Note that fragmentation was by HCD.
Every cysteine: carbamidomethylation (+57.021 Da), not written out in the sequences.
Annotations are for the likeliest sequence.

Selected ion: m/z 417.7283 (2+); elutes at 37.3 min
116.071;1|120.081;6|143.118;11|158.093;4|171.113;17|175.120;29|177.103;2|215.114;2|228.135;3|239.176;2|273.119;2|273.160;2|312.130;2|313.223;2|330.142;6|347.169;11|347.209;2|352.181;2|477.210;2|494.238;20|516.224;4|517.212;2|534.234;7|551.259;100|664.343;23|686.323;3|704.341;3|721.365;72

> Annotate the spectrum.
120.08,imm F
143.12,a2
158.09,y1-NH3
171.11,b2
175.12,y1
228.14,int(GIG)
273.12,y2-NH3
330.14,y3-NH3
347.17,y3
352.18,y7-H2O 2+
477.21,y4-NH3
494.24,y4
534.23,y5-NH3
551.26,y5
664.34,y6
704.34,y7-NH3
721.37,y7

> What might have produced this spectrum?
- IGIGFGDR, 0.99

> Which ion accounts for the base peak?
m/z: 551.259 | Ion: y5 | Description: the last 5 residues (GFGDR), charge 1+